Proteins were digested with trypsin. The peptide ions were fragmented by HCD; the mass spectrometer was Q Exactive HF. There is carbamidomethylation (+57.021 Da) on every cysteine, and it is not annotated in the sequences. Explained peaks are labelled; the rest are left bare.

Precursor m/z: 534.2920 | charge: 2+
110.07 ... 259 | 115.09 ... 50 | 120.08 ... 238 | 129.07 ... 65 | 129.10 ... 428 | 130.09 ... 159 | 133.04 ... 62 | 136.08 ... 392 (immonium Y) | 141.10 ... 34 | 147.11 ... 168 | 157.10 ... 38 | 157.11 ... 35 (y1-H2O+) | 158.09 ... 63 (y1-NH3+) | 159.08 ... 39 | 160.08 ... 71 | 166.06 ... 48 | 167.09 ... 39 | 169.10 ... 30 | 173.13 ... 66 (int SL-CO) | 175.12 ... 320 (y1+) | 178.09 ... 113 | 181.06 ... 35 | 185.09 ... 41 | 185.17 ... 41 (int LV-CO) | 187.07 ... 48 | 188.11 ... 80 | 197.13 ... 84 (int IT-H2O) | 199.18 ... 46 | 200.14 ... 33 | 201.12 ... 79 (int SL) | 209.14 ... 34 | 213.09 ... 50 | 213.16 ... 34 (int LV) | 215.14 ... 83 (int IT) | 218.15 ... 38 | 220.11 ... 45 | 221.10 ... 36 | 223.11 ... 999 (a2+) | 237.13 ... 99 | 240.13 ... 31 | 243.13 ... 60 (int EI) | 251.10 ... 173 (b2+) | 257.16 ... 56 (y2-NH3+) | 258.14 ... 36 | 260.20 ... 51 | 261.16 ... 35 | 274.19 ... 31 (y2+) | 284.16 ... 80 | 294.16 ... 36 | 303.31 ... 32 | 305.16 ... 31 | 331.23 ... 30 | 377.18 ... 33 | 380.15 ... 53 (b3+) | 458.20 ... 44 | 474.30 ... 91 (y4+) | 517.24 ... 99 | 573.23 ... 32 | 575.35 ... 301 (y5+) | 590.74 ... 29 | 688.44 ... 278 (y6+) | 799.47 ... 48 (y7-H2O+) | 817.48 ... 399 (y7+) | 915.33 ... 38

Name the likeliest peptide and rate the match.
SYEITSLVR
Confidence: very high

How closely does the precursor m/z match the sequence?
The theoretical value, m/z 534.2902, yields a relative error of +3.3 ppm.

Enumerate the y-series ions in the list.
y1, y2, y4, y5, y6 and y7.

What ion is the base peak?
m/z 223.11 is assigned as a2+, that is, the first 2 residues (SY), charge 1+, minus CO.